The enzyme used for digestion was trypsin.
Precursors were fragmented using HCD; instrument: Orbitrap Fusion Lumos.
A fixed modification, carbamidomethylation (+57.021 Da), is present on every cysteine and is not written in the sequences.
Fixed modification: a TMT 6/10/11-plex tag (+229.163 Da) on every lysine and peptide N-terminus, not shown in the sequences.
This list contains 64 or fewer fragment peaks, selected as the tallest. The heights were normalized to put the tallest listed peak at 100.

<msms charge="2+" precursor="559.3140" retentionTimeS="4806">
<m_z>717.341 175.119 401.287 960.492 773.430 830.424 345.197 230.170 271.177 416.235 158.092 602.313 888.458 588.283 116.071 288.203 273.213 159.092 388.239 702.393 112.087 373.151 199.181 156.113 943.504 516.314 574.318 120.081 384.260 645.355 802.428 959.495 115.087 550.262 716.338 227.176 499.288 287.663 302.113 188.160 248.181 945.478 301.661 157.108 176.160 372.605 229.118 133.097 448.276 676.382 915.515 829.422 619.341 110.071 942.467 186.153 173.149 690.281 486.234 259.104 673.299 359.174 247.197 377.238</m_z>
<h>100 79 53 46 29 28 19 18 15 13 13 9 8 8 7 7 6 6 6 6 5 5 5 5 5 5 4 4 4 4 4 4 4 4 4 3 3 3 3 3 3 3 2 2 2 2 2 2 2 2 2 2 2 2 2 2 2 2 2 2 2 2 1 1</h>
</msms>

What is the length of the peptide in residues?
7 residues long.

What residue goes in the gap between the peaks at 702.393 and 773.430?
The gap comes to 71.037. The residue that fits is alanine (A), residue mass 71.037.

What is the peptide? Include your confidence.
- DAWDLLR (99%)

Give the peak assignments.
175.119: y1+; 288.203: y2+; 401.287: y3+; 516.314: y4+; 702.393: y5+; 773.430: y6+; 345.197: b1+; 416.235: b2+; 602.313: b3+; 717.341: b4+; 830.424: b5+; 943.504: b6+; 157.108: y1-H2O+; 158.092: y1-NH3+; 271.177: y2-NH3+; 384.260: y3-NH3+; 499.288: y4-NH3+; 388.239: a2+; 574.318: a3+; 802.428: a5+; 915.515: a6+; 199.181: int. LL-CO; 227.176: int. LL; 229.118: int. DL; 302.113: int. WD; 373.151: int. AWD; 486.234: int. AWDL; 112.087: R-NH3 immonium; 159.092: W immonium; 230.170: whole tag

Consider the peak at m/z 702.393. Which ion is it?
m/z 702.393 is labelled y5+, which refers to the last 5 residues (WDLLR), charge 1+.

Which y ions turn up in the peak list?
y1, y2, y3, y4, y5 and y6.